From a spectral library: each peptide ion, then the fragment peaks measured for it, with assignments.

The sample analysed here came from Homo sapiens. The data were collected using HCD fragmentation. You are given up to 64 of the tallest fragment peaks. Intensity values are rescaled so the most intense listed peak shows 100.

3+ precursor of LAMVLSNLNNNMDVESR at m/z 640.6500
110.0718 <8>
120.0813 <56>
129.1026 <76>
136.0761 <43>
147.1129 <16>
157.1338 <44> (a2)
159.0921 <12>
169.0977 <8>
173.1285 <48>
175.1195 <34> (y1)
183.1127 <13>
185.1287 <52> (b2)
185.1649 <15>
200.1389 <8>
201.1236 <50>
203.1216 <17>
204.1343 <9>
204.6804 <7>
213.0876 <10>
213.1590 <14>
215.1399 <15>
229.0946 <9>
229.1182 <9>
240.1346 <42>
262.1516 <17> (y2)
272.1724 <13>
303.1561 <8>
315.0399 <18>
316.1687 <18> (b3)
365.2167 <13>
387.2411 <13> (a4)
391.1936 <37> (y3)
395.2512 <31>
414.2712 <37>
415.2398 <11> (b4)
428.2616 <37>
428.6822 <11>
471.9893 <11>
490.2614 <59> (y4)
496.9916 <11>
598.3025 <10>
605.2882 <100> (y5)
607.3422 <10>
631.8356 <16>
697.3165 <17>
736.3291 <64> (y6)
770.4205 <14>
781.4048 <16>
782.9052 <11>
789.4974 <31>
850.3736 <36> (y7)
892.4745 <14>
904.9611 <13>
964.4209 <15> (y8)
965.4321 <18> (y8 13C)
970.5366 <31>
993.4586 <14>
1023.5328 <53>
1068.5128 <11>
1078.4547 <18> (y9)
1104.5868 <13>
1107.5492 <14>
1132.5876 <14>
1934.4465 <11>
Estimated confidence: firm, 99%